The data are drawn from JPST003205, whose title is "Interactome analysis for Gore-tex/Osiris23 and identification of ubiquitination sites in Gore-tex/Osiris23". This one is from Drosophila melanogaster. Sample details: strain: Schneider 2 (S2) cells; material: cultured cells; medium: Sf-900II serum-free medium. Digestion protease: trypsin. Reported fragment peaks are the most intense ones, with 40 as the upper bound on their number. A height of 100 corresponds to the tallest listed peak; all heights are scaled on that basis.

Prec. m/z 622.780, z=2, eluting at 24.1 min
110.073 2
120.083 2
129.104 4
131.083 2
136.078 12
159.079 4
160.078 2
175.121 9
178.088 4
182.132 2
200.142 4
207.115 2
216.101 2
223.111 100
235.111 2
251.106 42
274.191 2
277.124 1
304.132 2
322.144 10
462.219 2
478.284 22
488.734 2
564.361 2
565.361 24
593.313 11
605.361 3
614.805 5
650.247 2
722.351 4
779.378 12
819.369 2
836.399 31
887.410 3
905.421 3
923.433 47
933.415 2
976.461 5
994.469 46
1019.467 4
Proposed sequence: SYASGGEDGFVR
Posterior probability: 0.99
Chemical formula: C53H77N15O20 | Calculated monoisotopic mass: 1243.5469 Da | Matched intensity: 86% | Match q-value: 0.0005 | Taxon: Drosophila melanogaster | Order not fixed by the main ion series: S1-Y2, G9-F10
Peaks accounted for:
120.083: imm. F
131.083: AS-CO internal
136.078: imm. Y
159.079: AS internal
175.121: y1
207.115: YA-CO internal
216.101: ASG internal
223.111: a2
235.111: YA internal
251.106: b2
274.191: y2
304.132: b3-H2O
322.144: b3
462.219: y9 2+
478.284: y4
488.734: y10-H2O 2+
593.313: y5
722.351: y6
779.378: y7
819.369: y8-NH3
836.399: y8
905.421: y9-H2O
923.433: y9
976.461: y10-H2O
994.469: y10